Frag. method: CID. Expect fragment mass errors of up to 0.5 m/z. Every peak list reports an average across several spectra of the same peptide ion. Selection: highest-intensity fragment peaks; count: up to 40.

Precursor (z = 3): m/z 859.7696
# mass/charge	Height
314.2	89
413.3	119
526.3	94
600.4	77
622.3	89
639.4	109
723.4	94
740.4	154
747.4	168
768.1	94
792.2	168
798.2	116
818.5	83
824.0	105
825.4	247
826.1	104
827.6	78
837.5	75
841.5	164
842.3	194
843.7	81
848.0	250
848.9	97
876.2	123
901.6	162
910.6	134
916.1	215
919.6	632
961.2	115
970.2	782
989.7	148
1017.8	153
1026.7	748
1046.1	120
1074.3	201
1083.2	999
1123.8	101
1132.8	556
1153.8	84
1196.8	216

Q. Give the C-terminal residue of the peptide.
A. Arginine (R).

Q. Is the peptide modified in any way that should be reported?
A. No reportable modification.

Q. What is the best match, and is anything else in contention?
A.
1. NAQVILTSTDSEYSHLAFINTPR | firm

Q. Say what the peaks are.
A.
1083.2 y(19)²⁺
970.2 y(17)²⁺
1026.7 y(18)²⁺
919.6 y(16)²⁺
1132.8 y(20)²⁺
825.4 y(14)²⁺
1196.8 y(21)²⁺
916.1 b(17)²⁺
747.4 y(6)
740.4 b(7)
989.7 b(18)²⁺
910.6 b(9)-H2O or y(16)-H2O²⁺
876.2 y(15)²⁺
1046.1 b(19)²⁺
413.3 b(4)
798.2 y(21)³⁺
961.2 y(17)-H2O²⁺
639.4 b(6)
824.0 b(15)²⁺
1123.8 y(20)-H2O²⁺
526.3 b(5)
723.4 b(7)-NH3
768.1 y(13)²⁺
314.2 b(3)
622.3 b(6)-NH3
1153.8 b(21)²⁺
818.5 y(7)
827.6 b(8)
600.4 y(5)